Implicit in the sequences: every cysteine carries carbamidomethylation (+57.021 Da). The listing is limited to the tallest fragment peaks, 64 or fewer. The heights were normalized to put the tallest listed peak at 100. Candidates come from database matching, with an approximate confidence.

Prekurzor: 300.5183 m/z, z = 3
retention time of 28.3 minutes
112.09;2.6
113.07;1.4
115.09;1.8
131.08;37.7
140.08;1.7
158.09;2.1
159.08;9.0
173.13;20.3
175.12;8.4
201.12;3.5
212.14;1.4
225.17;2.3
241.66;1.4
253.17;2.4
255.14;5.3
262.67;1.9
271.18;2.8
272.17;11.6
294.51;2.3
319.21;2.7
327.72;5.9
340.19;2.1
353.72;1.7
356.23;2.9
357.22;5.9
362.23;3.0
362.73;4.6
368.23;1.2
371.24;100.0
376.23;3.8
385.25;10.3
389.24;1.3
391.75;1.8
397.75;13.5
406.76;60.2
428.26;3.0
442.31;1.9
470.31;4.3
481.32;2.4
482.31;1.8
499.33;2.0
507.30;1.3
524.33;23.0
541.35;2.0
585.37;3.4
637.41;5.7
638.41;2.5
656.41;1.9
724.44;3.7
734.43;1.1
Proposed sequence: SASIRIPR [very high, 99%]
Mods: none; Calculated mass: 898.5348 Da; Explained intensity: 89%; Bond coverage: 7 of 7; From protein: Glutamine synthetase (GLUL, P15104); Position in protein: 320-327; Order not fixed by the main ion series: none
Fragment matches: 112.09 = immonium R-NH3 | 131.08 = a2 | 158.09 = y1-NH3 | 159.08 = b2 | 173.13 = int SI-CO | 175.12 = y1 | 201.12 = int SI | 255.14 = y2-NH3 | 262.67 = y4-NH3++ | 271.18 = y4++ | 272.17 = y2 | 294.51 = prec-H2O+++ | 319.21 = y5-NH3++ | 327.72 = y5++ | 357.22 = int SIR | 362.23 = y6-H2O++ | 362.73 = y6-NH3++ | 368.23 = y3-NH3 | 371.24 = y6++ | 385.25 = y3 | 397.75 = y7-H2O++ | 406.76 = y7++ | 428.26 = int ASIR | 470.31 = int SIRI | 524.33 = y4-NH3 | 541.35 = y4 | 637.41 = y5-NH3 | 724.44 = y6-NH3

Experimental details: Biological source: Homo sapiens. Digest: trypsin. Dissociation method: HCD.